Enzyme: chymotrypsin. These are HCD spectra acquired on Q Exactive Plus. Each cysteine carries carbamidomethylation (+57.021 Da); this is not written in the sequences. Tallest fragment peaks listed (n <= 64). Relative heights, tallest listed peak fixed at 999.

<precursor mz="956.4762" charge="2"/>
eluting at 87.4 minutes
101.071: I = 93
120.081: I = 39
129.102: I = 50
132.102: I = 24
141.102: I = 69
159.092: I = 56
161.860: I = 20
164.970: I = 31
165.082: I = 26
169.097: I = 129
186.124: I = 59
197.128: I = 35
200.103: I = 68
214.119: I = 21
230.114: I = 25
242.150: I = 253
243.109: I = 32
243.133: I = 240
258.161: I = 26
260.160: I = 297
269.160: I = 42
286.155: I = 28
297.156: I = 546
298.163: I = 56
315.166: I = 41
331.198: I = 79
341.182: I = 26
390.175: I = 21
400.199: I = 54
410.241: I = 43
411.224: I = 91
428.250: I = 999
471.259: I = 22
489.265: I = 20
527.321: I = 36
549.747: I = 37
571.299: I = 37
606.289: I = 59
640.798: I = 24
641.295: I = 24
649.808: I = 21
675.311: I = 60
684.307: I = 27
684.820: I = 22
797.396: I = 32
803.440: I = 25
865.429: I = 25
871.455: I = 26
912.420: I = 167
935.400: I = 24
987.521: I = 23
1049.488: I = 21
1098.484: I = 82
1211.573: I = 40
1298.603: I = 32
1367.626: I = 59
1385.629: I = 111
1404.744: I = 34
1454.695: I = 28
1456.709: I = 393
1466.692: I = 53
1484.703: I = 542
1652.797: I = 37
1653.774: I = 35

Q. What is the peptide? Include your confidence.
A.
* WVERPEDGELSSVPAQL (0.99)

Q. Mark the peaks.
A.
y1: 132.102
y2: 260.160
y3: 331.198
y4: 428.250
y5: 527.321
b2: 286.155
b4: 571.299
b6: 797.396
b7: 912.420
b9: 1098.484
b9++: 549.747
b10: 1211.573
b10++: 606.289
b11: 1298.603
b11++: 649.808
b12: 1385.629
b13: 1484.703
b15: 1652.797
y2-H2O: 242.150
y2-NH3: 243.133
y4-H2O: 410.241
y4-NH3: 411.224
b11-H2O++: 640.798
b11-NH3++: 641.295
b12-H2O: 1367.626
b13-H2O: 1466.692
a2: 258.161
a13: 1456.709
int(PA-CO): 141.102
int(PA): 169.097
int(VP): 197.128
int(AQ): 200.103
int(PAQ): 297.156
imm(Q): 101.071
imm(W): 159.092

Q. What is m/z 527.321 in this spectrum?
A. m/z 527.321 is assigned as y5, that is, the last 5 residues (VPAQL), charge 1+.

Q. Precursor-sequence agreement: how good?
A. Calculated m/z 956.4760 implies an error of +0.2 ppm.